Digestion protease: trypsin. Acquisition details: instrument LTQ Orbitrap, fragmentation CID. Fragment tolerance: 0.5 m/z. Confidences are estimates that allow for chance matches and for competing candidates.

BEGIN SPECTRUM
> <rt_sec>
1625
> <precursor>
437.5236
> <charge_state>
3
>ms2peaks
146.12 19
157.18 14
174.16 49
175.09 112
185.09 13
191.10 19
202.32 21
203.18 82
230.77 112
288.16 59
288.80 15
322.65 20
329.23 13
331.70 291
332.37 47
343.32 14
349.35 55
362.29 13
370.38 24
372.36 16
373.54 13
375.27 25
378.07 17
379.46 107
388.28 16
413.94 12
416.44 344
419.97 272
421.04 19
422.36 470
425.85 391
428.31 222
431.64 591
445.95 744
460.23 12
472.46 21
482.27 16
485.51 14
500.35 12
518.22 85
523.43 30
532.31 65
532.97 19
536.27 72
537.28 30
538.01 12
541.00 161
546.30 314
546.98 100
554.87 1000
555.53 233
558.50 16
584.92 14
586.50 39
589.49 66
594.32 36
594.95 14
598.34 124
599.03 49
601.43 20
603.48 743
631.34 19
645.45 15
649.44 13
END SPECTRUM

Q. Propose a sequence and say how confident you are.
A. DSW[+31.9898]DLSDRER
Assignment confidence: 0.90

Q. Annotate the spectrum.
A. y3 2+ (230.77), y5 2+ (331.70), y7 2+ (445.95), y8 2+ (554.87), y9 2+ (598.34), b2 (203.18), b4 (536.27), y6-H2O 2+ (379.46), b4-H2O (518.22), y1 or a2 (175.09), p-H2O 3+ (431.64), b4 M+1 (537.28)

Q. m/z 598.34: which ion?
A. The peak at m/z 598.34 is y9 2+: the last 9 residues (SWDLSDRER), charge 2+.

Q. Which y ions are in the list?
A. y3, y5, y7, y8 and y9.

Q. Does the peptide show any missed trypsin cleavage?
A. No cut occurred after R8, so the count is 1.

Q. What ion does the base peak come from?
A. The m/z 554.87 peak is y8 2+, meaning the last 8 residues (WDLSDRER), charge 2+.